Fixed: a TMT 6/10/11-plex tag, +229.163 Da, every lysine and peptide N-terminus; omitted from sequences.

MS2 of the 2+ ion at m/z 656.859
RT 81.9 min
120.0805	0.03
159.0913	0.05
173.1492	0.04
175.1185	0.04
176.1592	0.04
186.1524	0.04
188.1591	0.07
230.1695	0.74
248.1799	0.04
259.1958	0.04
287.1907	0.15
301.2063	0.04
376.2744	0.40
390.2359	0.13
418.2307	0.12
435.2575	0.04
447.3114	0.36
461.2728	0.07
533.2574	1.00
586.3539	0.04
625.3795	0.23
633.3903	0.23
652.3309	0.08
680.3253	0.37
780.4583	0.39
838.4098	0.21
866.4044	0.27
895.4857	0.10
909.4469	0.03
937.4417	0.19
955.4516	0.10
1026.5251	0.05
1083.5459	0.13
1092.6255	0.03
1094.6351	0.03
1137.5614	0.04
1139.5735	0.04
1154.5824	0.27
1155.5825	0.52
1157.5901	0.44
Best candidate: GMDFWAK
Estimated confidence: secure
Chemical formula: C56[13C]8H95N11[15N]2O14S | Calculated monoisotopic mass: 1311.7051 Da | Cleavages seen: 6 of 6 | Source protein: Probable Ufm1-specific protease 2 (Ufsp2, Q9VUR0) | Protein's organism: Drosophila melanogaster
Annotation:
  533.2574 b3
  230.1695 tag ion
  376.2744 y1
  780.4583 y4
  680.3253 b4
  447.3114 y2
  866.4044 b5
  633.3903 y3
  838.4098 a5
  937.4417 b6
  287.1907 b1
  390.2359 a2
  418.2307 b2
  895.4857 y5
  652.3309 a4
  1026.5251 y6
  159.0913 imm W
  259.1958 a1
  120.0805 imm F
  909.4469 a6

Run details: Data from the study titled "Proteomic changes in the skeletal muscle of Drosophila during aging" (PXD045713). Sample source (organism): Drosophila melanogaster. Recorded for this sample: run type: fraction series; strain: w1118; material: thorax (skeletal muscle), male; mixed conditions: age 1 week and 8 weeks; fraction: 5. Protein digestion was performed with trypsin. Note that the data were acquired on Orbitrap Fusion with HCD fragmentation.